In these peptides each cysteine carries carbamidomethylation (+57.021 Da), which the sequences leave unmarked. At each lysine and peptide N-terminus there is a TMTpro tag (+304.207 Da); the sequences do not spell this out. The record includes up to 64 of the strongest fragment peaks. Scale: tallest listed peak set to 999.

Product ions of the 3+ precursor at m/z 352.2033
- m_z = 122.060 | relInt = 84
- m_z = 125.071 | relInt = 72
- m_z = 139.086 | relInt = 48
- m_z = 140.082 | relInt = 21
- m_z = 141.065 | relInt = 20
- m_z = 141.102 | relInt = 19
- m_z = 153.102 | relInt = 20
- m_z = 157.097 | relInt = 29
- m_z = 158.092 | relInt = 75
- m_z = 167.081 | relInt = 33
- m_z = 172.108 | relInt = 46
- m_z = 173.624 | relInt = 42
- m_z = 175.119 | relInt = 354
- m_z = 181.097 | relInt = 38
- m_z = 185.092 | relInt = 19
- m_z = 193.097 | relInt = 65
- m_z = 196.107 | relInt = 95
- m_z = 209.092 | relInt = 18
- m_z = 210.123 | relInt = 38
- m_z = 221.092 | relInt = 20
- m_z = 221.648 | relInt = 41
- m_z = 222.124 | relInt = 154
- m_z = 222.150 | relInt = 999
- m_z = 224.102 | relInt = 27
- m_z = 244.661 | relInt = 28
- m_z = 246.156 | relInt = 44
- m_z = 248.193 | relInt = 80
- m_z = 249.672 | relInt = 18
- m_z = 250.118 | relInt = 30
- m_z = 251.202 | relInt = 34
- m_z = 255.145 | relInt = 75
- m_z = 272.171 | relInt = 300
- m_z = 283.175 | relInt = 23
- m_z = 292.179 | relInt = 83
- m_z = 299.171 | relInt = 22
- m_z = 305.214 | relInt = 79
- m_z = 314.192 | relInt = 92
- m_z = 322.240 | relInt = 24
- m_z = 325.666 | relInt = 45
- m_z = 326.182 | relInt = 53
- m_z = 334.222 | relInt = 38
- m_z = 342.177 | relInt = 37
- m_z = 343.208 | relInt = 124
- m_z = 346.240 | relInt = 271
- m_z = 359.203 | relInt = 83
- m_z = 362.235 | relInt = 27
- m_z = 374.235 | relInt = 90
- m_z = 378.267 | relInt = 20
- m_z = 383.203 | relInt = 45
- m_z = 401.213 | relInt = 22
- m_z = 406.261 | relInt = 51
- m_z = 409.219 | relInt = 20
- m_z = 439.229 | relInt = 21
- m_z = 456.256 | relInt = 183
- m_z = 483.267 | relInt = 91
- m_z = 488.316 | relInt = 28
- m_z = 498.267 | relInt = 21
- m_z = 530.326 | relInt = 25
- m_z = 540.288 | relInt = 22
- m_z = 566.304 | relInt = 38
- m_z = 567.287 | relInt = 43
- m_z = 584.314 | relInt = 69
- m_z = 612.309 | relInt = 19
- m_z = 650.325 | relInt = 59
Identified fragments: 175.119 (y1 +R) | 359.203 (y3 +PS) | 456.256 (y4 +P) | 584.314 (y5 +Q) | 374.235 (b1 +S[Dehydrated]) | 158.092 (y1-NH3) | 342.177 (y3-NH3) | 439.229 (y4-NH3) | 566.304 (y5-H2O) | 567.287 (y5-NH3) | 346.240 (a1) | 305.214 (cleaved tag)
Top candidate: S[Dehydrated]PQPPSR [80%]; or S[Dehydrated]PQPSPR [10%]
The peaks leave doubt about the order of one residue pair.

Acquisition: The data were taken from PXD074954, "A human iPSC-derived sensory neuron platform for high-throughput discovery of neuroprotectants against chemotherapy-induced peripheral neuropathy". The sample was taken from Homo sapiens. The proteins underwent trypsin digestion. Fragment spectra were generated by HCD and measured on Orbitrap Ascend.